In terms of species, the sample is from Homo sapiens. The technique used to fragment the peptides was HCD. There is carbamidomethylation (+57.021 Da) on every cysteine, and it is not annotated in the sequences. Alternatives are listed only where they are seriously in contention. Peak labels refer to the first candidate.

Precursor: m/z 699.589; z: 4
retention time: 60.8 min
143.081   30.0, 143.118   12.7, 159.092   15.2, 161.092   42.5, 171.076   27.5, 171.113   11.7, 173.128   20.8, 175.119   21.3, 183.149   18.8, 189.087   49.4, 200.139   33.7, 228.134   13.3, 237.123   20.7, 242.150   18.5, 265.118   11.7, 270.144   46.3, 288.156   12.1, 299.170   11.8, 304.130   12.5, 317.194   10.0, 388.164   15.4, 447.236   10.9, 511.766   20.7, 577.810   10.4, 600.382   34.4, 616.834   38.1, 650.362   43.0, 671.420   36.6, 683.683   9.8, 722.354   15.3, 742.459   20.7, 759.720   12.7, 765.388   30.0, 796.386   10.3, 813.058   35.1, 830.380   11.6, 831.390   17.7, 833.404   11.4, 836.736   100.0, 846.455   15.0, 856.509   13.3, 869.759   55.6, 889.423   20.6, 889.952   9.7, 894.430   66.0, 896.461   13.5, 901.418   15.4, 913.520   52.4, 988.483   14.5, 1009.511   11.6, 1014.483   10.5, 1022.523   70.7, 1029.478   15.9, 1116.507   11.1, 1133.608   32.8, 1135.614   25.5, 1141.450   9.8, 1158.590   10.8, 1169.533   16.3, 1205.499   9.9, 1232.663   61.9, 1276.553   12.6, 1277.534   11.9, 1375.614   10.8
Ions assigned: {"y1": 175.119, "y5": 650.362, "y6": 765.388, "y7": 894.430, "y8": 1022.523, "y8²⁺": 511.766, "y9": 1135.614, "y10": 1232.663, "y10²⁺": 616.834, "y17³⁺": 683.683, "y19³⁺": 759.720, "y20³⁺": 813.058, "y21³⁺": 836.736, "y22³⁺": 869.759, "b2": 189.087, "b3": 288.156, "b2-H2O": 171.076, "b3-H2O": 270.144, "a2": 161.092, "int VA-CO": 143.118, "int VA": 171.113, "int LQ": 242.150, "int GLQ": 299.170}
Call: STVACIDRN[Deamidated]GLQSCPIKEDSFLQR
Estimated confidence: moderate, 80%
Runners-up: STVACIDRNGLQ[Deamidated]SCPIKEDSFLQR (very weak, 15%)
Protein: Epidermal growth factor receptor (EGFR, P00533)
Position in protein: 1045-1068
Organism: Homo sapiens
Observed mass: 2794.327 Da